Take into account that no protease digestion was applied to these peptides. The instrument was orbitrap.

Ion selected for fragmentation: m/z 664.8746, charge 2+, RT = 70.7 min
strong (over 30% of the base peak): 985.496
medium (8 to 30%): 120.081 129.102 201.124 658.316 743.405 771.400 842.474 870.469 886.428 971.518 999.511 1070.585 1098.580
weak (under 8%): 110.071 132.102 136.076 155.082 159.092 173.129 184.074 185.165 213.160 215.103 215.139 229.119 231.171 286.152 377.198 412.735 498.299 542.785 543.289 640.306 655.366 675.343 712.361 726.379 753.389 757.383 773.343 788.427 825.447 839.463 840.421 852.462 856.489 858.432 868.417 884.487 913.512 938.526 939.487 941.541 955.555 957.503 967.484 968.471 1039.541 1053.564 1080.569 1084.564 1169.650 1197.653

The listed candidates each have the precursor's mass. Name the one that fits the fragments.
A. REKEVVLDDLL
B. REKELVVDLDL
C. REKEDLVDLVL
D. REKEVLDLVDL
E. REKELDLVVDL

Best fit: C

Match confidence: very high
Identified fragments:
b8: 985.496
a7: 842.474
b5: 658.316
b6: 771.400
b9: 1098.580
a9: 1070.585
b7: 870.469
a6: 743.405
int. DL-CO: 201.124
int. DL: 229.119
y1: 132.102
b8-H2O: 967.484
y2: 231.171
b8-NH3: 968.471
a8: 957.503
b4: 543.289
y2-H2O: 213.160
b5-H2O: 640.306
b9-H2O: 1080.569
b6-H2O: 753.389
b7-H2O: 852.462
a10: 1169.650
b10: 1197.653
b2: 286.152
int. VD: 215.103
b6-H2O++: 377.198